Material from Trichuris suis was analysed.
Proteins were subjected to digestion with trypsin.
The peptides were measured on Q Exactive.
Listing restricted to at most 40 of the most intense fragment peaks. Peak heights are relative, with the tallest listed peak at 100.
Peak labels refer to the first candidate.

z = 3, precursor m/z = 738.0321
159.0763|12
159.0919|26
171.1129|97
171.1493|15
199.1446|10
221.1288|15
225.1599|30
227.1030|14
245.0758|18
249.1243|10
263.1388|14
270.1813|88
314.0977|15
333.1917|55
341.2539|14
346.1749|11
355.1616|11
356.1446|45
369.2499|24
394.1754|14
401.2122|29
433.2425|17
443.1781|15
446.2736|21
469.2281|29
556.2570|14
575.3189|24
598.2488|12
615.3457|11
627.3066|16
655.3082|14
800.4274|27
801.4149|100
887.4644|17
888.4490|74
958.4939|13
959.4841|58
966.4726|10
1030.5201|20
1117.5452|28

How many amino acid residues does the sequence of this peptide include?
Number of residues: 20.

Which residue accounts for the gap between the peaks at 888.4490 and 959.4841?
Delta = 71.0351; match: alanine (A) (residue mass 71.0371).

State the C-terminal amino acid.
Lysine (K)

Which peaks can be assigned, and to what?
SA internal (159.0763) | imm. W (159.0919) | b2 (171.1129) | VV-CO internal (171.1493) | VV internal (199.1446) | TF-CO internal (221.1288) | PQ(+0.98) internal (227.1030) | DE internal (245.0758) | TF internal (249.1243) | VY internal (263.1388) | b3 (270.1813) | y2 (333.1917) | a4 (341.2539) | PQ(+0.98)E internal (356.1446) | b4 (369.2499) | y6++ (401.2122) | AVVY internal (433.2425) | SPQ(+0.98)E internal (443.1781) | y3 (446.2736) | PQ(+0.98)EI internal (469.2281) | y4 (575.3189) | b6-H2O (615.3457) | PQ(+0.98)EIW internal (655.3082) | y6 (801.4149) | y7 (888.4490) | y8 (959.4841) | y9 (1030.5201) | y10 (1117.5452)

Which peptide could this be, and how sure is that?
VAVVYTFADESAASPQ(+0.98)EIWK - 95%